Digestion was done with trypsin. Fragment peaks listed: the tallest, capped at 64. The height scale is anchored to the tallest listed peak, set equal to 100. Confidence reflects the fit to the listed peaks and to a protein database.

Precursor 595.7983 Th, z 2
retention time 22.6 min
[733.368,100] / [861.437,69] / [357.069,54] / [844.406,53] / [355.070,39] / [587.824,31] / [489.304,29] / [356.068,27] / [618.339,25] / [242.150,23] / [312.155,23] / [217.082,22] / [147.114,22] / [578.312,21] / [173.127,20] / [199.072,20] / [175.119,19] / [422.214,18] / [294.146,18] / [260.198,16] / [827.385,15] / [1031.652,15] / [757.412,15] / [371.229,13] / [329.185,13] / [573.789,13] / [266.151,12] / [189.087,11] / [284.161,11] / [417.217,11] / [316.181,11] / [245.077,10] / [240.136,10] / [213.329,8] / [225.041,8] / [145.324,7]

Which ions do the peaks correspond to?
147.114 → y1
189.087 → a2
199.072 → b2-H2O
217.082 → b2
242.150 → int. LQ
245.077 → int. DE
260.198 → y2
312.155 → b3-H2O
329.185 → int. SLQ
371.229 → y3-NH3
422.214 → y7-H2O^2
489.304 → y4
618.339 → y5
733.368 → y6
844.406 → y7-NH3
861.437 → y7

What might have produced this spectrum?
ESLQDETQLK, 0.99

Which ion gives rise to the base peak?
Peak at m/z 733.368, assigned y6: the last 6 residues (DETQLK), charge 1+.

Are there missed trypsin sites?
None were missed.

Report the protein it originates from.
Ubiquitin carboxyl-terminal hydrolase-related protein (At3g47910, F4JCR3), residues 178 to 187 (shared; other genes: 9).